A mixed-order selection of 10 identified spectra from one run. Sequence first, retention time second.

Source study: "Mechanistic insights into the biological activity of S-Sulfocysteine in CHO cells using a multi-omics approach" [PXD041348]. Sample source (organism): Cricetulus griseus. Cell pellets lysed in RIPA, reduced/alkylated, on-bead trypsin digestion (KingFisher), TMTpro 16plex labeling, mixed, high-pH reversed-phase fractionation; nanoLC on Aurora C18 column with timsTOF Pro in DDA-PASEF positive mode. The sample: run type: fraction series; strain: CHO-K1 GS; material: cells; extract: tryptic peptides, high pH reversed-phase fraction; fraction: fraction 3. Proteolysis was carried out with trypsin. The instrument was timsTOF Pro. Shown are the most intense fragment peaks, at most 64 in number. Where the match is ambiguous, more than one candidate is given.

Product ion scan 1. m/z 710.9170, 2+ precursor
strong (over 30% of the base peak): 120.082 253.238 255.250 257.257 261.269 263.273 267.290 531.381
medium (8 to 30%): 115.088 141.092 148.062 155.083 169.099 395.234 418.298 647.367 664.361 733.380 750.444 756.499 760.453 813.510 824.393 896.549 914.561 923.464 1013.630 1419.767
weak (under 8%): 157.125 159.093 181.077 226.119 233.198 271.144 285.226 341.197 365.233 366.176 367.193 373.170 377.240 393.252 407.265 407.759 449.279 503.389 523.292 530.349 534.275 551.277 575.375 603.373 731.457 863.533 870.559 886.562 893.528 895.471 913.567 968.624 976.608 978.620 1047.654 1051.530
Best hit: (+304.21)-LLPQGTVIFE
Assignment confidence: 99%
Other candidates: n/a
Annotated peaks: {"120.082": "imm F", "148.062": "y1", "418.298": "b1", "503.389": "a2", "531.381": "b2", "756.499": "b4", "813.510": "b5", "886.562": "a6", "896.549": "b6-H2O", "914.561": "b6", "1013.630": "b7"}
Elution time: 159.3 minutes

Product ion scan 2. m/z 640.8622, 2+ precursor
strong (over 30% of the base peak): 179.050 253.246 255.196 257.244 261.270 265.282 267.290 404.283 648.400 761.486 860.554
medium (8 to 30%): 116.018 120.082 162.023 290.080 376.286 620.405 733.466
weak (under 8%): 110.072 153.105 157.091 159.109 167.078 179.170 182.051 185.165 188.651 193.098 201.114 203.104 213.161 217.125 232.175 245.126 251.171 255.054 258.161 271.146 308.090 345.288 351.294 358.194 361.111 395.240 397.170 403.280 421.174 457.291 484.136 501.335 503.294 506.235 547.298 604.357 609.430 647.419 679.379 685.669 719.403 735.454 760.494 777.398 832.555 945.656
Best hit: (+304.21)-VPFLVLEC(+57.02)
Assignment confidence: 99%
Other candidates: n/a
Annotated peaks: {"120.082": "imm F", "179.050": "y1", "185.165": "internal LV-CO", "213.161": "internal LV", "245.126": "internal PF", "290.080": "y2-H2O", "308.090": "y2", "376.286": "a1", "404.283": "b1", "421.174": "y3", "501.335": "b2", "620.405": "a3", "648.400": "b3", "761.486": "b4", "832.555": "a5", "860.554": "b5"}
Elution time: 168.2 minutes

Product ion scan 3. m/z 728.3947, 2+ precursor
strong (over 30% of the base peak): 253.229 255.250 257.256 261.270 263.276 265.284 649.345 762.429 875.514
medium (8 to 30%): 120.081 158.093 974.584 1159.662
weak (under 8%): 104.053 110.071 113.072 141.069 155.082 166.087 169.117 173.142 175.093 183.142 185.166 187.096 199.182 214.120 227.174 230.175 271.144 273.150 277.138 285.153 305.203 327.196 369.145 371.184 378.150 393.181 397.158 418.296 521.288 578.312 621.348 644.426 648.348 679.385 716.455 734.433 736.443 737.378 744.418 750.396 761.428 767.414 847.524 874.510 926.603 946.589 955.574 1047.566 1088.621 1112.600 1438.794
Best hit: (+304.21)-TDGALLVNAMF
Assignment confidence: 99%
Other candidates: n/a
Annotated peaks: {"104.053": "imm M", "120.081": "imm F", "166.087": "y1", "199.182": "internal LL-CO", "214.120": "internal VN", "227.174": "internal LL", "285.153": "internal VNA", "521.288": "b2", "578.312": "b3", "621.348": "a4", "649.345": "b4", "734.433": "a5", "744.418": "b5-H2O", "762.429": "b5", "847.524": "a6", "875.514": "b6", "946.589": "a7", "974.584": "b7", "1088.621": "b8", "1159.662": "b9"}
Elution time: 163.2 minutes

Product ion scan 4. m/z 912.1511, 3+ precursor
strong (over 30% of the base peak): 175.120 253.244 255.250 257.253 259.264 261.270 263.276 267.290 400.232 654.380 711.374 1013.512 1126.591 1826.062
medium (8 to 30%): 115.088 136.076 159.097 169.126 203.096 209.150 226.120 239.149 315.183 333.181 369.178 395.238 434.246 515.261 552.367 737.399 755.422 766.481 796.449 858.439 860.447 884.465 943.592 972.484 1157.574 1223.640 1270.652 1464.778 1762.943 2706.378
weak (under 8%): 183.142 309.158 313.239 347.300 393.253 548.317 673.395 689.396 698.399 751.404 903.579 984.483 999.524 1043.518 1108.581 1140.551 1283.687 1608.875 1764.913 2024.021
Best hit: (+304.21)-SYVTEELPQLINANFPVDPQR
Assignment confidence: 99%
Other candidates: n/a
Annotated peaks: {"136.076": "imm Y", "175.120": "y1", "400.232": "y3", "515.261": "y4", "654.380": "b3", "711.374": "y6", "755.422": "b4", "858.439": "y7", "884.465": "b5", "972.484": "y8", "1013.512": "b6", "1043.518": "y9", "1108.581": "b7-H2O", "1126.591": "b7", "1140.551": "y10-NH3", "1157.574": "y10", "1223.640": "b8", "1270.652": "y11", "1464.778": "b10", "1608.875": "y14", "1762.943": "b13"}
Elution time: 161.3 minutes

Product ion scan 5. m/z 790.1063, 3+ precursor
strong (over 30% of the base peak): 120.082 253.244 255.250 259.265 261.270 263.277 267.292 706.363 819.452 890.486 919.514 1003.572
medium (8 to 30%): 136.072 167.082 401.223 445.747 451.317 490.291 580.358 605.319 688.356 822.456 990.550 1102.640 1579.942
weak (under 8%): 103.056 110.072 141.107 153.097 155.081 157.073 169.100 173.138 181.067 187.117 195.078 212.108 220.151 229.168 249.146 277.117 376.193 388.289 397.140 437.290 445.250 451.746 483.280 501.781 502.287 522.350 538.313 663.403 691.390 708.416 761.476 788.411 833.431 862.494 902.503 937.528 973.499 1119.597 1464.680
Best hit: (+304.21)-NADTLALVFEAPNQEK(+304.21)
Assignment confidence: 99%
Other candidates: n/a
Annotated peaks: {"120.082": "imm F", "277.117": "internal FE", "451.317": "y1", "451.746": "y5-NH3 2+", "490.291": "b2", "580.358": "y2", "605.319": "b3", "688.356": "b4-H2O", "691.390": "y3-NH3", "706.363": "b4", "708.416": "y3", "819.452": "b5", "822.456": "y4", "862.494": "a6", "890.486": "b6", "919.514": "y5", "990.550": "y6", "1003.572": "b7", "1102.640": "b8", "1119.597": "y7"}
Elution time: 137.3 minutes

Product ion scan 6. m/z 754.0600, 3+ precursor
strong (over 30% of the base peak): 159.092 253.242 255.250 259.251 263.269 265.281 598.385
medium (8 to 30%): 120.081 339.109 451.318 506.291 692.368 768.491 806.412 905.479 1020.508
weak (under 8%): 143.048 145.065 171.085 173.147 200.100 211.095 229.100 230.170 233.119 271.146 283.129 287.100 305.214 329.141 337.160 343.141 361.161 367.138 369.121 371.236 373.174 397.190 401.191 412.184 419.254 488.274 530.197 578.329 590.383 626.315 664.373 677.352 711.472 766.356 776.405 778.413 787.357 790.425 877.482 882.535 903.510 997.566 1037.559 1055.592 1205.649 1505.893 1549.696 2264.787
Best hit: (+304.21)-NSWNVDWGDNGLFK(+304.21)
Assignment confidence: 99%
Other candidates: n/a
Annotated peaks: {"120.081": "imm F", "159.092": "imm W", "287.100": "internal GDN", "305.214": "whole tag", "419.254": "b1", "451.318": "y1", "488.274": "b2-H2O", "506.291": "b2", "598.385": "y2", "664.373": "a3", "692.368": "b3", "711.472": "y3", "768.491": "y4", "778.413": "a4", "806.412": "b4", "877.482": "a5", "882.535": "y5", "905.479": "b5", "997.566": "y6", "1020.508": "b6", "1037.559": "y7-NH3", "1549.696": "b11"}
Elution time: 143.8 minutes

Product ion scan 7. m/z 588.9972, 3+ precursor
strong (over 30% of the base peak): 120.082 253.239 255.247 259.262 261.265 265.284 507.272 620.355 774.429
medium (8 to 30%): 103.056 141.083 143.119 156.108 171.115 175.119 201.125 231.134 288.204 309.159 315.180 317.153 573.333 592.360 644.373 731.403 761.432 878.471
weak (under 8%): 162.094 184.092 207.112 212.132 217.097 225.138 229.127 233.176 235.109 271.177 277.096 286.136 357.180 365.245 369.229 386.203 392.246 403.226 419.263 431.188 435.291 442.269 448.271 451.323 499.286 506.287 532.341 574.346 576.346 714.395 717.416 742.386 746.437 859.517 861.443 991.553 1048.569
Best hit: (+304.21)-SDLPGIFSAGLDLR
Assignment confidence: 99%
Other candidates: n/a
Annotated peaks: {"120.082": "imm F", "175.119": "y1", "207.112": "internal FS-CO", "217.097": "internal FS-H2O", "235.109": "internal FS", "271.177": "y2-NH3", "288.204": "y2", "386.203": "y3-NH3", "392.246": "b1", "403.226": "y3", "499.286": "y4-NH3", "507.272": "b2", "573.333": "y5", "592.360": "a3", "620.355": "b3", "644.373": "y6", "717.416": "b4", "731.403": "y7", "746.437": "a5", "774.429": "b5", "861.443": "y8-NH3", "878.471": "y8", "991.553": "y9", "1048.569": "y10"}
Elution time: 152.4 minutes

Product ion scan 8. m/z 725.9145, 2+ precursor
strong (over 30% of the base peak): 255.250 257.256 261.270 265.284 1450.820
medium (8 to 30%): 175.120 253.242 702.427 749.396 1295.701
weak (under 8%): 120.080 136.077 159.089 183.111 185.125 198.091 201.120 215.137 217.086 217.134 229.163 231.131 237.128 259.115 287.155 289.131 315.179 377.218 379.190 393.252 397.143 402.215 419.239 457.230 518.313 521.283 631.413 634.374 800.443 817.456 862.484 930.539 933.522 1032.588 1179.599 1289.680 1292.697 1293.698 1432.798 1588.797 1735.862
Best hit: (+304.21)-SELDLAVPFR
Assignment confidence: 99%
Other candidates: n/a
Annotated peaks: {"120.080": "imm F", "175.120": "y1", "402.215": "y3-NH3", "419.239": "y3", "518.313": "y4", "521.283": "b2", "634.374": "b3", "702.427": "y6", "749.396": "b4", "817.456": "y7", "862.484": "b5", "930.539": "y8", "933.522": "b6", "1032.588": "b7", "1450.820": "precursor"}
Elution time: 126.2 minutes

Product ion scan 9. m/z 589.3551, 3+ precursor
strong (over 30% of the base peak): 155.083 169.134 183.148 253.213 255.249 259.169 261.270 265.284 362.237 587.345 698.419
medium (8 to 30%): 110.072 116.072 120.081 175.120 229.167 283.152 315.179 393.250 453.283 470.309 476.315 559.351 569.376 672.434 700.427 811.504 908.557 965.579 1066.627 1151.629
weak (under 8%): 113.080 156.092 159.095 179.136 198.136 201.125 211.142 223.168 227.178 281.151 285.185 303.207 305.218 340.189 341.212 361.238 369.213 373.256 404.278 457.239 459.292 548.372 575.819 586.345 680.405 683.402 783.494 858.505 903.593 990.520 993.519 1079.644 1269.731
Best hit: (+304.21)-GPQITGPIEVPVVR
Assignment confidence: 99%
Other candidates: n/a
Annotated peaks: {"175.120": "y1", "340.189": "internal PIE", "362.237": "b1", "369.213": "internal ITGP", "373.256": "y3", "453.283": "y4-NH3", "459.292": "b2", "470.309": "y4", "559.351": "a3", "569.376": "y5", "587.345": "b3", "672.434": "a4", "680.405": "y6-H2O", "683.402": "b4-NH3", "698.419": "y6", "700.427": "b4", "811.504": "y7", "858.505": "b6", "908.557": "y8", "965.579": "y9", "1066.627": "y10"}
Elution time: 120.4 minutes

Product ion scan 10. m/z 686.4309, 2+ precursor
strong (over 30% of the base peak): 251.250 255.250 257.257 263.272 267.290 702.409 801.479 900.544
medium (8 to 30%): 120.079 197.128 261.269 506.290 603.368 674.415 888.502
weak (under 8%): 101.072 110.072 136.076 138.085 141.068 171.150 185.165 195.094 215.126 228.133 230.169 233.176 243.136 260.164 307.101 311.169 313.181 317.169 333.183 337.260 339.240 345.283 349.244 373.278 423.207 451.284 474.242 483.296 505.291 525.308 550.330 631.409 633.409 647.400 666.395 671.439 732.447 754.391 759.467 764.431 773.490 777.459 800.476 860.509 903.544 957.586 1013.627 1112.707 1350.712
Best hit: (+304.21)-SGGPVVVLVQL
Assignment confidence: 95%
Other candidates: n/a
Annotated peaks: {"101.072": "imm Q", "243.136": "y2-NH3", "260.164": "y2", "311.169": "internal GGPV", "506.290": "b3", "674.415": "a5", "702.409": "b5", "801.479": "b6", "900.544": "b7", "1013.627": "b8", "1112.707": "b9"}
Elution time: 158.6 minutes